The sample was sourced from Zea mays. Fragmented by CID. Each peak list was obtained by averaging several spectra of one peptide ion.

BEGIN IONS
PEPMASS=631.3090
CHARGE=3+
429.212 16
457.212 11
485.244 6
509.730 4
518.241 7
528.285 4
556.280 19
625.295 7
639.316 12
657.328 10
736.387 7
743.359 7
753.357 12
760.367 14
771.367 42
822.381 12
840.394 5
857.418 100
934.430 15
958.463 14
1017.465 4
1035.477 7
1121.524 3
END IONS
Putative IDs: {"HTAFVTNYTPQFYFR": 0.99}
Modifications: none
Molecular formula: C91H122N22O23
Theoretical neutral mass: 1890.9053 Da
Bond coverage: 8 of 14
Fragment assignments: 485.24 (y3 +YFR) | 760.37 (y5 +QF) | 857.42 (y6 +P) | 429.21 (y6++) | 958.46 (y7 +T) | 1121.52 (y8 +Y) | 457.21 (b4) | 556.28 (b5 +V) | 657.33 (b6 +T) | 771.37 (b7 +N) | 934.43 (b8 +Y) | 1035.48 (b9 +T) | 518.24 (b9++) | 840.39 (y6-NH3) | 639.32 (b6-H2O) | 753.36 (b7-H2O) | 1017.47 (b9-H2O) | 509.73 (b9-NH3++) | 528.29 (a5) | 625.30 (prec-H2O+++)